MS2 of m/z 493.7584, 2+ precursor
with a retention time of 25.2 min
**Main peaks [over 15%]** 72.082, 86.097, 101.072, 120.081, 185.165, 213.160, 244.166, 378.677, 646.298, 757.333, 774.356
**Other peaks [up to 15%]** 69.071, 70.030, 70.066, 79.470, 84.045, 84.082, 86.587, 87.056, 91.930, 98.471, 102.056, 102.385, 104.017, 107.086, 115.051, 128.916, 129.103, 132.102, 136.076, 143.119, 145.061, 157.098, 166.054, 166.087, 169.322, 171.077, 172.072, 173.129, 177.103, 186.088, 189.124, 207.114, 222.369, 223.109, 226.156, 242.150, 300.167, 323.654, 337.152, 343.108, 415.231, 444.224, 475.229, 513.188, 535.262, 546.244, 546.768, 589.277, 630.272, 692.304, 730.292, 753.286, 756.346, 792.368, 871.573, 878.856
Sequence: VIQGC(pam)GNPK, 0.90
Mass error: +0.8 ppm; Share of listed intensity explained: 65%; Backbone bonds with an ion: 6 of 8; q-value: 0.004; Protein: Glypican-1 (GPC1, P35052); Protein positions: 339-347; Neutral mass: 985.502 Da; Stretches of unproven order: G6-N7, P8-K9
Annotation: imm P (70.066) | imm V (72.082) | imm Q-NH3 (84.045) | imm K-NH3 (84.082) | imm L/I (86.097) | imm N (87.056) | imm Q (101.072) | y1-H2O (129.103) | int. GN (172.072) | a2 (185.165) | int. QG (186.088) | b2 (213.160) | y2-H2O (226.156) | int. IQ (242.150) | y2 (244.166) | y6++ (323.654) | y4 (415.231) | y8++ (444.224) | y5 (589.277) | y6 (646.298) | y7-NH3 (757.333) | y7 (774.356)

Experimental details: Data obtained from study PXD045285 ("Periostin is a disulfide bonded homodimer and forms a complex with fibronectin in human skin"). The sample was prepared from Homo sapiens. Sample details: material: pulmonary fibroblasts; fraction: gel band 5; extract: silver-stained gel band, in-gel tryptic digest. Digestion protease: trypsin. Instrument: Orbitrap Eclipse (fragmentation by HCD).